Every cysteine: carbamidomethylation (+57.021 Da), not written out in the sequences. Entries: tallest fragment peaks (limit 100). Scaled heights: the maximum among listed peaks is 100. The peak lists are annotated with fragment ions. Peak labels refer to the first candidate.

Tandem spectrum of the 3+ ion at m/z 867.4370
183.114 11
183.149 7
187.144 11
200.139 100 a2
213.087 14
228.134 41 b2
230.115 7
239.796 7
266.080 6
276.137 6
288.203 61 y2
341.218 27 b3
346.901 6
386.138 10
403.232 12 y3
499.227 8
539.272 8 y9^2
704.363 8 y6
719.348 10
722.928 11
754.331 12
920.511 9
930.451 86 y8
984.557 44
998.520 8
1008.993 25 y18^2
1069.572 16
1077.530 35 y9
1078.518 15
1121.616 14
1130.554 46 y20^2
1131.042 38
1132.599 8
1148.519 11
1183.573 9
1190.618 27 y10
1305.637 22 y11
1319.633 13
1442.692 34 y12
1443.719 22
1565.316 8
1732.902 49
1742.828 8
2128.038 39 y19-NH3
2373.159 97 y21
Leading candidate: NLLDQGYGVVVHDIFPESVDDLR, 0.99
Mods: none
Calculated mass: 2599.2918 Da
Share of listed intensity explained: 63%
Cleavages seen: 11 of 22
Residues whose order the peaks leave open: N1-L2, D4-Q5, G6-V11, P16-E17, S18-D20, L22-R23

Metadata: Organism(s): Nematostella vectensis. The protein sample was treated with trypsin for digestion. The experiment used Q Exactive as its mass spectrometer. Fragments with a clear isotope pattern were recalculated as singly charged ions.